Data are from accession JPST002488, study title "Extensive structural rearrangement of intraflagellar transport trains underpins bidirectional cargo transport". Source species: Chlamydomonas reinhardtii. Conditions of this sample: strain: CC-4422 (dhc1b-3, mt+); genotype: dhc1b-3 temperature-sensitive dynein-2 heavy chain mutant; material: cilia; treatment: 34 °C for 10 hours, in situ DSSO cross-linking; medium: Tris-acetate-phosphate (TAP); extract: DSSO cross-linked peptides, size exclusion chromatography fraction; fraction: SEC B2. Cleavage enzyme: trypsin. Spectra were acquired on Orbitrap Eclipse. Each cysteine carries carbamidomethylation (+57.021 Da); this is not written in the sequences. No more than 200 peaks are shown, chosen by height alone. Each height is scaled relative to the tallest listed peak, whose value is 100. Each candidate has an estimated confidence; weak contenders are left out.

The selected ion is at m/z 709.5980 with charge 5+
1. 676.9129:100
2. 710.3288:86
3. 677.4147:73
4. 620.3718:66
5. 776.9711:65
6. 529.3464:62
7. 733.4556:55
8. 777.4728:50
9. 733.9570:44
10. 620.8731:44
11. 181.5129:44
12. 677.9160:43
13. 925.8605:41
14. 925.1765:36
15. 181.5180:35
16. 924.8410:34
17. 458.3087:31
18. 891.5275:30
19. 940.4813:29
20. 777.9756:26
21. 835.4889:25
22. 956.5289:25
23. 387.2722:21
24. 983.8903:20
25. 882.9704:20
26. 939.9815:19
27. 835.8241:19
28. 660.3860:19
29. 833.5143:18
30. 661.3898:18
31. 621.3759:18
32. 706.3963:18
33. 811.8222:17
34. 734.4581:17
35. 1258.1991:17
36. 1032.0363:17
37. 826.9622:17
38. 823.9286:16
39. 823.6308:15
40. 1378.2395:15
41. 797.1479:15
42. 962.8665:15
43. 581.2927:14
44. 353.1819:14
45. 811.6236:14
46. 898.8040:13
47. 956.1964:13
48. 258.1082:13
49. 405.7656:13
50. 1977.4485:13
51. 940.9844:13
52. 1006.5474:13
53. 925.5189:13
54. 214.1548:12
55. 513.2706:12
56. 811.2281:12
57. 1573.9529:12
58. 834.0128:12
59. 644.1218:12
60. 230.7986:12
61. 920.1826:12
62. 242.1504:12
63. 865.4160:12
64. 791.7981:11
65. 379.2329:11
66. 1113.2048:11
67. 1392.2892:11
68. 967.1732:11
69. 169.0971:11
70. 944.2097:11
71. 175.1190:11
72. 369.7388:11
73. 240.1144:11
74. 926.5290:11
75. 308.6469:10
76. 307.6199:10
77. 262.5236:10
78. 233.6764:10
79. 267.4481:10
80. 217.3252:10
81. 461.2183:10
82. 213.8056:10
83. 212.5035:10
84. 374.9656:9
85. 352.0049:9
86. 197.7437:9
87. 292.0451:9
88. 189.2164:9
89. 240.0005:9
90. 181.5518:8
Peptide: QLQEVTAGDVDLRPAAVDLSLLARPAALMAALVR
Certainty: 90%
Chemical formula: C155H267N45O47S
Monoisotopic mass: 3542.9607 Da
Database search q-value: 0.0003
Protein match: Dynein heavy chain (CHLRE_01g021950v5, A0A2K3E6A9)
Residues: 6900-6933
Protein's organism: Chlamydomonas reinhardtii
Precursor neutral mass: 3542.954 Da
Order not shown by the fragments: Q1-L2, Q3-D18, A23-L28, L32-V33
Labelled peaks: 676.9129 -> y13 2+, 677.4147 -> y13 2+ isotope, 620.3718 -> y12 2+, 776.9711 -> y15 2+, 529.3464 -> y5, 733.4556 -> y14 2+, 777.4728 -> y15 2+ isotope, 733.9570 -> y14 2+ isotope, 620.8731 -> y12 2+ isotope, 677.9160 -> y13 2+ 2nd isotope, 458.3087 -> y4, 940.4813 -> b18 2+ isotope, 777.9756 -> y15 2+ 2nd isotope, 387.2722 -> y3, 939.9815 -> b18 2+, 660.3860 -> y6, 833.5143 -> y16 2+, 621.3759 -> y12 2+ 2nd isotope, 734.4581 -> y14 2+ 2nd isotope, 823.9286 -> b16-H2O 2+, 581.2927 -> b5-NH3, 353.1819 -> b3-NH3, 940.9844 -> b18 2+ 2nd isotope, 214.1548 -> a2, 834.0128 -> y16 2+ isotope, 242.1504 -> b2, 175.1190 -> y1